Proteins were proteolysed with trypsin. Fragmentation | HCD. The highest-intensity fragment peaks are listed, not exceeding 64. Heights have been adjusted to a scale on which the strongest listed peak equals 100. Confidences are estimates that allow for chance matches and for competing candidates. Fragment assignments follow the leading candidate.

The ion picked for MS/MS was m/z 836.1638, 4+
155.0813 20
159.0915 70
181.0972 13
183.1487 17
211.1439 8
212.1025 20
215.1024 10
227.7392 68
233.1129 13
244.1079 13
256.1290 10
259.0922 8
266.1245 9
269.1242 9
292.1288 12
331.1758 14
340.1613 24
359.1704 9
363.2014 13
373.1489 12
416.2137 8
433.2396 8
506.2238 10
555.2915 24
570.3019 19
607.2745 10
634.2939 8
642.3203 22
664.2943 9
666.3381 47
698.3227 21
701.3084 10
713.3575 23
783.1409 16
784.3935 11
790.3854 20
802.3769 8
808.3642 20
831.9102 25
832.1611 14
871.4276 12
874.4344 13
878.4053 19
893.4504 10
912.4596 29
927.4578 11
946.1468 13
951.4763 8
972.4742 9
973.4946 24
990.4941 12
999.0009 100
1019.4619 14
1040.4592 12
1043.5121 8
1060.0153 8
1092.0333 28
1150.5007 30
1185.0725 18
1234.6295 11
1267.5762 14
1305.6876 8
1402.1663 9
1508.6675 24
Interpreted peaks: [(155.0813, "GP internal"), (159.0915, "Imm-W"), (183.1487, "PI-CO internal"), (211.1439, "PI internal"), (215.1024, "b2"), (244.1079, "WG internal"), (256.1290, "TGP internal"), (266.1245, "QH internal"), (292.1288, "YQ internal"), (363.2014, "y9+++"), (373.1489, "WGE internal"), (416.2137, "y4-NH3"), (433.2396, "y4"), (506.2238, "b4"), (570.3019, "y5"), (607.2745, "b5"), (664.2943, "b6"), (666.3381, "y18+++"), (713.3575, "y12-NH3++"), (790.3854, "y21+++"), (831.9102, "p-NH3++++"), (832.1611, "p-NH3++++ iso1"), (874.4344, "b8"), (893.4504, "y24+++"), (912.4596, "y25+++"), (946.1468, "y26+++"), (973.4946, "b9"), (990.4941, "y18-NH3++"), (999.0009, "y18++"), (1092.0333, "y20++"), (1185.0725, "y21++"), (1305.6876, "y11")]
Proposed sequence: VDYQTGPIVWGEPGTNGQHAFYQLIHQGTK - 0.90
Modifications: none
Chemical formula: C152H221N41O45
Calculated mass: 3340.6265 Da
Error: -0.1 ppm
Bonds covered: 12 of 29
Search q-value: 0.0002
Precursor neutral mass: 3340.626 Da